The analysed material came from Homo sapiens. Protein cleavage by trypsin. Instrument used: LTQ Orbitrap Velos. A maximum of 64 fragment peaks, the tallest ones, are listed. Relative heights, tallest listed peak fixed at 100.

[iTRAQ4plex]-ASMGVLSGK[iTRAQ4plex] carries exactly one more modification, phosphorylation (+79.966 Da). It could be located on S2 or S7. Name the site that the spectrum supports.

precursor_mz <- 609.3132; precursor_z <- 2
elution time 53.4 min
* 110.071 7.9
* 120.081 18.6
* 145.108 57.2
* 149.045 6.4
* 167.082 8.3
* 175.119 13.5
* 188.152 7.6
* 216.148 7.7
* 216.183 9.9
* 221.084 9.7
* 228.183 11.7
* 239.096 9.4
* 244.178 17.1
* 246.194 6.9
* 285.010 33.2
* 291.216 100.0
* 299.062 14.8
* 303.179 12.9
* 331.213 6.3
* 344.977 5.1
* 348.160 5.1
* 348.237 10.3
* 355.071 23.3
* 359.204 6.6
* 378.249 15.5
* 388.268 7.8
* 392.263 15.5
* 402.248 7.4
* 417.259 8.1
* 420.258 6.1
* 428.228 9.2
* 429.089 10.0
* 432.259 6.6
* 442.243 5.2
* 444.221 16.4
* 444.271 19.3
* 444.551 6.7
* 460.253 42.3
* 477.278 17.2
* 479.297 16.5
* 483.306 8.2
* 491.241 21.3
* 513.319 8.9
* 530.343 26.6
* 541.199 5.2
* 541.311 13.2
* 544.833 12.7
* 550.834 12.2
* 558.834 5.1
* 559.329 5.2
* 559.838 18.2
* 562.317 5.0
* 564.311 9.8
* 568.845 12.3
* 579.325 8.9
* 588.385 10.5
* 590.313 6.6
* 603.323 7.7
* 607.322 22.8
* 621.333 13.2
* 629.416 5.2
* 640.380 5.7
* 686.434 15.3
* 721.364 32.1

What is seen for b2 at 303.179, b4 at 491.241 and b5 at 590.313 fits S7 and does not fit S2. Modified at S7: [iTRAQ4plex]-ASMGVLS[Phospho]GK[iTRAQ4plex].

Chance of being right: 0.99
Labelled peaks:
- y1, 291.216
- y2, 348.237
- b1, 216.148
- b2, 303.179
- b4, 491.241
- b5, 590.313
- y2-NH3, 331.213
- y3-H3PO4, 417.259
- y4-H3PO4, 530.343
- y5-H3PO4, 629.416
- y6-H3PO4, 686.434
- a1, 188.152
- a5, 562.317
- tag ion, 145.108